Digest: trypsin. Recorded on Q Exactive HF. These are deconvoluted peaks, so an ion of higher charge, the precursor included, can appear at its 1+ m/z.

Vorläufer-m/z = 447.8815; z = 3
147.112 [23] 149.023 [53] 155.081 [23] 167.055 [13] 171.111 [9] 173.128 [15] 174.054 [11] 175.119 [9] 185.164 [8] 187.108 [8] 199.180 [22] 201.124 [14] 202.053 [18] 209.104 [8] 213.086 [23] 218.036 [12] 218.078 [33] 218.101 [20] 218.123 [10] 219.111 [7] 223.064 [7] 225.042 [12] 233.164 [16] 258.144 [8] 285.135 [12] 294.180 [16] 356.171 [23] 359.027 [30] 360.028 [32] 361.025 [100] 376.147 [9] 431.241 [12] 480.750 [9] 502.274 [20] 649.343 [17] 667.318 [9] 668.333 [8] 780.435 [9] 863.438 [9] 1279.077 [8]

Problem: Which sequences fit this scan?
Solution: AM(ox)YPDVFAHFK (very high, 99%)

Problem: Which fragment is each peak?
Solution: 147.112: y1, 294.180: y2, 431.241: y3, 502.274: y4, 649.343: y5, 863.438: y7, 480.750: y8²⁺, 155.081: b2-CH4SO